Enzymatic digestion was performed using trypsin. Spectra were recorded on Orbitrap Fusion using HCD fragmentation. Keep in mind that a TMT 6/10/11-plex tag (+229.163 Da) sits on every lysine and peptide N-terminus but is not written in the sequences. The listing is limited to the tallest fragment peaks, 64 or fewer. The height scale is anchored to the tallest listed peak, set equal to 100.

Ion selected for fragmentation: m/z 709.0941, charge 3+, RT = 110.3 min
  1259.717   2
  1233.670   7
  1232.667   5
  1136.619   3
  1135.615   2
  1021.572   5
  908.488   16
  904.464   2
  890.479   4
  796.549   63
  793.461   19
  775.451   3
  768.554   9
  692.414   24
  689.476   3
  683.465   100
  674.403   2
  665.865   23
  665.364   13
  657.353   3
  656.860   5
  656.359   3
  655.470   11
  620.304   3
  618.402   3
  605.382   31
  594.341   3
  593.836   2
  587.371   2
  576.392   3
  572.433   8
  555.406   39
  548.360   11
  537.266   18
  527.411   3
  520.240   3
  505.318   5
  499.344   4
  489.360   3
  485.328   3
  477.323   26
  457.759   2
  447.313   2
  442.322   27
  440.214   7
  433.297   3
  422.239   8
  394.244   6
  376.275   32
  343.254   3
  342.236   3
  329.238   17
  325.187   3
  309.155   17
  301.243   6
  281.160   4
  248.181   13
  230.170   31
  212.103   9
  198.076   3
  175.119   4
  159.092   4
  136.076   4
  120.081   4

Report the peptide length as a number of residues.
16 residues in total.

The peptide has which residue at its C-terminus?
Lysine [K].

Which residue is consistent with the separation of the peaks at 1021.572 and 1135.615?
Between the peaks lies a gap of 114.043, matching asparagine (N), for which the residue mass is 114.043.

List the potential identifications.
1. VLLQLPPNLDTSGATK 0.99

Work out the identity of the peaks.
  212.103 int PN
  230.170 tag ion
  301.243 a1
  309.155 int PPN
  325.187 int PNL
  329.238 b1
  376.275 y1
  422.239 int LPPN
  440.214 int PNLD
  442.322 b2
  477.323 y2
  527.411 a3
  537.266 int PPNLD
  548.360 y3
  555.406 b3
  587.371 y4-H2O
  605.382 y4
  655.470 a4
  656.359 y11-H2O++
  665.364 y11++
  674.403 y5-H2O
  683.465 b4
  692.414 y5
  768.554 a5
  775.451 y6-H2O
  793.461 y6
  796.549 b5
  890.479 y7-H2O
  908.488 y7
  1021.572 y8
  1135.615 y9
  1136.619 y9 isotope
  1232.667 y10
  1233.670 y10 isotope

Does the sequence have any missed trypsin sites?
Zero.

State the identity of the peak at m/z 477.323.
The ion at m/z 477.323 is y2, corresponding to the last 2 residues (TK), charge 1+.

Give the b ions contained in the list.
b1, b2, b3, b4 and b5.

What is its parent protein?
Venom dipeptidyl peptidase 4 (ome, A2RVG6), residues 793 to 808.